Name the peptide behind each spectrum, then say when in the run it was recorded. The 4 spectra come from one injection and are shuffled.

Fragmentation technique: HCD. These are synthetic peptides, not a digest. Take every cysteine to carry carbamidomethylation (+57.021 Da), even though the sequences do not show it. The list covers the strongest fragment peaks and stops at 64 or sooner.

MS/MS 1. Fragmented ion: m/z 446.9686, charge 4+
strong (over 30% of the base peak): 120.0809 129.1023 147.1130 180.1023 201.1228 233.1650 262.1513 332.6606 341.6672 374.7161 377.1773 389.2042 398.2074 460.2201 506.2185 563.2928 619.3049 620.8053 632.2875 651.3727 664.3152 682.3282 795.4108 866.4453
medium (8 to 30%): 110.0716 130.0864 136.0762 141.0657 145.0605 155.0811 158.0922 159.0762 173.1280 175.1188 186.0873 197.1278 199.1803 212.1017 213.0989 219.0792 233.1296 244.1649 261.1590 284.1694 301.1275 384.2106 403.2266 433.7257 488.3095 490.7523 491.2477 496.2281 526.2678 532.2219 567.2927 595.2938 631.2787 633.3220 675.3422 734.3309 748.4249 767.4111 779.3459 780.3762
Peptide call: RHSDVSLANADLEDSR (0.99)
Fragment annotation: 262.15 y2, 506.22 y4, 619.30 y5, 682.33 b6, 664.32 b6-H2O, 389.20 b7-H2O^2, 377.18 y3, 795.41 b7, 332.66 b6-H2O^2, 341.67 b6^2, 398.21 b7^2, 866.45 b8, 110.07 imm(H), 734.33 y6, 496.23 b4, 175.12 y1, 433.73 b8^2, 595.29 b5, 526.27 b10^2, 158.09 y1-NH3, 490.75 b9^2, 767.41 a7
RT (min): 24.8

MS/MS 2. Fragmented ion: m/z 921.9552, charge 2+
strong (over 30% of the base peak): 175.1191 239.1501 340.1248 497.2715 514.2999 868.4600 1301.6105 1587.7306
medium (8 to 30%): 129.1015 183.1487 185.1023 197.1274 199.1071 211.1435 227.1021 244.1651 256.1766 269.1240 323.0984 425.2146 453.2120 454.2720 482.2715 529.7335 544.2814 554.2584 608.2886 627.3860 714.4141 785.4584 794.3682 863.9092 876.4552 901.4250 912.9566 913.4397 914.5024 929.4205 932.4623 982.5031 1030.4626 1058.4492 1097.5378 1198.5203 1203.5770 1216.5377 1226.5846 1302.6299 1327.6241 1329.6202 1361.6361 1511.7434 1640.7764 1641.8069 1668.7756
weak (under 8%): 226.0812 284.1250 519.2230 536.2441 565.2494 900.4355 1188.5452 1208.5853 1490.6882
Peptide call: VRPEGTCEEASLPLER (0.99)
Fragment annotation: 239.15 b2-NH3, 175.12 y1, 1587.73 y14, 1301.61 a12, 497.27 y4-NH3, 514.30 y4, 1361.64 y12, 256.18 b2, 785.46 y7, 1329.62 b12, 913.44 parent-NH3^2, 914.50 y8, 863.91 y15-NH3^2, 1216.54 b11, 482.27 b4, 1058.45 b9, 183.15 int. LP-CO, 912.96 parent-H2O^2, 211.14 int. LP, 794.37 y14^2, 227.10 int. PE, 1198.52 b11-H2O, 529.73 b9^2, 929.42 b8, 199.11 int. PE-CO, 1668.78 b15, 714.41 y6, 1203.58 y10, 901.43 a8, 627.39 y5, 1030.46 a9, 1490.69 y13, 565.25 b10^2, 284.13 int. PEG
RT (min): 29.0

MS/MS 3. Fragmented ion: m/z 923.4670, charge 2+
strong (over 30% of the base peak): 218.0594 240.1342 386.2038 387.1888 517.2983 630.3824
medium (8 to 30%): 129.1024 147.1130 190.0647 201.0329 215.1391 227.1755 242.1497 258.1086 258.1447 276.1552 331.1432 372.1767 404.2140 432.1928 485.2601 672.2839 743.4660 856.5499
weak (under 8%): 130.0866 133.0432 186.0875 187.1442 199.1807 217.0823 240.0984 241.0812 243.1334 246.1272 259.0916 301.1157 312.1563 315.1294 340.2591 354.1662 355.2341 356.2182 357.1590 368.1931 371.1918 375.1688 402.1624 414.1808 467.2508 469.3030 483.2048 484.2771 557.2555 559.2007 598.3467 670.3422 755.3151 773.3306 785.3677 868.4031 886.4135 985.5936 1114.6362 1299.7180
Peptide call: GCLTDGQEELILLQEK (0.99)
Fragment annotation: 218.06 b2, 630.38 y5, 517.30 y4, 387.19 y3-NH3, 386.20 y3-H2O, 404.21 y3, 258.14 y2-H2O, 276.16 y2, 190.06 a2, 215.14 int. LT, 743.47 y6, 372.18 int. EEL, 227.18 int. LI, 331.14 b3, 258.11 int. QE, 242.15 int. LQ, 129.10 y1-H2O, 485.26 int. EELI, 856.55 y7, 147.11 y1, 432.19 b4, 356.22 int. ELI, 355.23 int. LLQ, 199.18 int. LI-CO, 354.17 int. EEL-H2O, 371.19 int. LQE, 340.26 int. LIL, 985.59 y8, 259.09 int. EE, 186.09 int. GQ, 1114.64 y9, 243.13 int. EL, 414.18 b4-H2O, 240.10 int. QE-H2O, 1299.72 y11, 217.08 int. TD, 301.12 int. DGQ, 375.17 int. CLT, 187.14 int. LT-CO, 469.30 int. ELIL, 402.16 int. TDGQ, 241.08 int. EE-H2O, 133.04 imm(C(cam)), 357.16 int. CLT-H2O, 130.09 y1-NH3, 315.13 int. GQE, 484.28 int. LLQE
RT (min): 43.5

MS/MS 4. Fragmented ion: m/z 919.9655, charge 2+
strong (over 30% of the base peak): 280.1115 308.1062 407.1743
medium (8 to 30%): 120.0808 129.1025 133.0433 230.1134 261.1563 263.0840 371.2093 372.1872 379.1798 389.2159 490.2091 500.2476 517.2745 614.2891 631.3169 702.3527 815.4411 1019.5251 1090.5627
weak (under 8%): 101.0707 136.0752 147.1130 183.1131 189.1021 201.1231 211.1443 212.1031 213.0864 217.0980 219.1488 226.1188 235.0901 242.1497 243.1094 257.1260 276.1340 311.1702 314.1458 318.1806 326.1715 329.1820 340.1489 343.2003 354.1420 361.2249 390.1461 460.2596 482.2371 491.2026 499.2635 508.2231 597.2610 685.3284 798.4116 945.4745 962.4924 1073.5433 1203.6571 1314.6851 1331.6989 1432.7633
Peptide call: CFVTQLAGFLANQQNK (0.99)
Fragment annotation: 280.11 a2, 308.11 b2, 407.17 b3, 702.35 y6, 631.32 y5, 500.25 y4-NH3, 1090.56 y10, 1019.53 y9, 372.19 y3-NH3, 230.11 int. TQ, 261.16 y2, 389.22 y3, 815.44 y7, 120.08 imm(F), 517.27 y4, 614.29 y5-NH3, 133.04 a1, 379.18 a3, 490.21 b4-H2O, 129.10 y1-H2O, 685.33 y6-NH3, 201.12 int. VT, 343.20 int. TQL, 243.11 int. NQ, 1203.66 y11, 499.26 y4-H2O, 962.49 y8, 183.11 int. VT-H2O, 147.11 y1, 508.22 b4, 318.18 int. GFL, 311.17 int. VTQ-H2O, 276.13 int. AGF, 242.15 int. QL, 798.41 y7-NH3, 329.18 int. VTQ, 314.15 int. ANQ, 101.07 imm(Q), 1314.69 y12-NH3, 1073.54 y10-NH3, 212.10 int. TQ-H2O, 1331.70 y12, 945.47 y8-NH3, 1432.76 y13, 257.13 int. QQ
RT (min): 51.7